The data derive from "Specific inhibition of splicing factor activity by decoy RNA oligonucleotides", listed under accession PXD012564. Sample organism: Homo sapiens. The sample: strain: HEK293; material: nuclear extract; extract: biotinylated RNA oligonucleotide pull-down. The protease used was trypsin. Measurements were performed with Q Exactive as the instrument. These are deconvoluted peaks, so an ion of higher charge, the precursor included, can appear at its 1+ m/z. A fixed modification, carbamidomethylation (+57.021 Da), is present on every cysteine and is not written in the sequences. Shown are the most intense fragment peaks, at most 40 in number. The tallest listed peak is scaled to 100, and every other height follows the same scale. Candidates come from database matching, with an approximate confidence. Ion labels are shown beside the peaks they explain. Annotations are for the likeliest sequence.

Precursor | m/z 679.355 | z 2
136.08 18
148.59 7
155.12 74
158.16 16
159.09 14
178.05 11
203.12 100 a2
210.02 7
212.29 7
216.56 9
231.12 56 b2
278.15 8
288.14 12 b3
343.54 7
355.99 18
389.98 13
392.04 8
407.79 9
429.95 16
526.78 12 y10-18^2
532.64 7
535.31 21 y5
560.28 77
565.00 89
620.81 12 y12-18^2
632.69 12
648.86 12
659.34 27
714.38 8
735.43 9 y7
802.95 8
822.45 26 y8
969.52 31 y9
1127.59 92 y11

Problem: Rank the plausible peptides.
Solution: VMGTFSTVTSTVK
Confidence in the match: 99%
Not ruled out: none

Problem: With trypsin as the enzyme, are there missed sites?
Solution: No missed cleavages.

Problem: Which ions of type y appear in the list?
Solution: y5, y7, y8, y9 and y11.

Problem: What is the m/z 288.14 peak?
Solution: The m/z 288.14 peak is b3, meaning the first 3 residues (VMG), charge 1+.